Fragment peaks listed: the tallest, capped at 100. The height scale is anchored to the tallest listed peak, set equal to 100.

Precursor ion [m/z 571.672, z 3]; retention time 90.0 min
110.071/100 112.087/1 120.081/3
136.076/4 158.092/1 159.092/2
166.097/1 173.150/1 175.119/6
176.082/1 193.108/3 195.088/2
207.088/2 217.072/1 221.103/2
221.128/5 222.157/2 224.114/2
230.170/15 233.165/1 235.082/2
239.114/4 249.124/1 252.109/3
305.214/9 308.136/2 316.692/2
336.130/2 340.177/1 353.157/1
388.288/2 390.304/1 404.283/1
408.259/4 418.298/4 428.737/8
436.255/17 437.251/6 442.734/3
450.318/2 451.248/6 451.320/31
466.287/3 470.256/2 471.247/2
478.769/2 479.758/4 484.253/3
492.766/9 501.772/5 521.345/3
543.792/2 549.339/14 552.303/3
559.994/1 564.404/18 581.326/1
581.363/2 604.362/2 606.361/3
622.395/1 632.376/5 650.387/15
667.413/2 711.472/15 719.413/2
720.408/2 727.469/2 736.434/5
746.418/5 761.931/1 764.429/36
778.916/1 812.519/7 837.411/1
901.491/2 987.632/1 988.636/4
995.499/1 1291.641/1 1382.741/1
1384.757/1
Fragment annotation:
m/z 451.32: y1
m/z 564.40: y2
m/z 711.47: y3
m/z 812.52: y4
m/z 436.26: b1
m/z 549.34: b2
m/z 650.39: b3
m/z 764.43: b4
m/z 901.49: b5
m/z 451.25: b5²⁺
m/z 501.77: b6²⁺
m/z 466.29: y5-H2O²⁺
m/z 632.38: b3-H2O
m/z 746.42: b4-H2O
m/z 442.73: b5-NH3²⁺
m/z 492.77: b6-H2O²⁺
m/z 408.26: a1
m/z 521.35: a2
m/z 622.40: a3
m/z 736.43: a4
m/z 221.10: internal HT-H2O
m/z 221.13: internal TF-CO
m/z 224.11: internal NH-CO
m/z 239.11: internal HT
m/z 249.12: internal TF
m/z 252.11: internal NH
m/z 353.16: internal TNH
m/z 110.07: H immonium
m/z 120.08: F immonium
m/z 305.21: whole tag
Proposed peptides:
* (tmtpro)-MLTNHTFIK(tmtpro) | 0.99
Modifications: a TMTpro tag on the N-terminus and a TMTpro tag on K9; Chemical formula: C66[13C]14H131N15[15N]4O19S; Calculated monoisotopic mass: 1711.9940 Da; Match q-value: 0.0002; Protein match: Dual specificity mitogen-activated protein kinase kinase 2 (MAP2K2, P36507); Residues: 362-370; Taxon: Homo sapiens; Residues the ladder does not order: none

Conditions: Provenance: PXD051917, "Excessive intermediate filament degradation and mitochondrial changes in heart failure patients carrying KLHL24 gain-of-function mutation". Species sampled: Homo sapiens. Protease for the digest: trypsin. Which instrument and fragmentation? Orbitrap Exploris 480 and HCD.